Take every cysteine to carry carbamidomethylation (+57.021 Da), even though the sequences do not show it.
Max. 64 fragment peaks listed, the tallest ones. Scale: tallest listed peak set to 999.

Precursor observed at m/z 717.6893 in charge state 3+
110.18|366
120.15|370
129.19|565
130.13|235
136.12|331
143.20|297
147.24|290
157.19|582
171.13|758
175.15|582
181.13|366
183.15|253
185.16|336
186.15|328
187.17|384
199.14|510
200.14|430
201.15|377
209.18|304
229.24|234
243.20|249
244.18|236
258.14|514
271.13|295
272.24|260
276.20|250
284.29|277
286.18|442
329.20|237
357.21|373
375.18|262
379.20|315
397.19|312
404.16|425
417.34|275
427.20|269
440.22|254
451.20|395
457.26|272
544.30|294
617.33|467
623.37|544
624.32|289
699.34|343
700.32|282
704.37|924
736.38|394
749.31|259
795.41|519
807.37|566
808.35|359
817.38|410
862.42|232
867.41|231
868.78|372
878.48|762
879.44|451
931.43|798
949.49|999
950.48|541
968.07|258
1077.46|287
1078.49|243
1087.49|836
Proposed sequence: ESPTFGQW[+31.9898]VGVNLSAENKR (85%); else none of these (15%)
Modified residues: dioxidation on W8 | Molecular formula: C93H143N27O32 | Precursor error: +3.2 ppm | Intensity explained: 27% | Cleavages seen: 10 of 18 | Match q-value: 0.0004 | Order not fixed by the main ion series: E1-S2, P3-T4, G6-V9, G10-V11, A15-E16, N17-K18
Peak identities: 175.15 is y1; 417.34 is y3; 617.33 is y5; 704.37 is y6; 817.38 is y7; 931.43 is y8; 1087.49 is y10; 795.41 is y14++; 868.78 is y15++; 968.07 is y17++; 397.19 is b4-H2O; 286.18 is a3 or y2-NH3; 544.30 is y10++ or b5-H2O; 120.15 is immonium F

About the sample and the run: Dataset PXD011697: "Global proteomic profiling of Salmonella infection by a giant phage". Organism of origin: Salmonella phage SPN3US. Experimental condition: material: cells; medium: M9CA medium with glucose. Proteins were subjected to digestion with trypsin. Spectra were acquired on Orbitrap Fusion Lumos. Expect fragment mass errors of up to 0.5 m/z.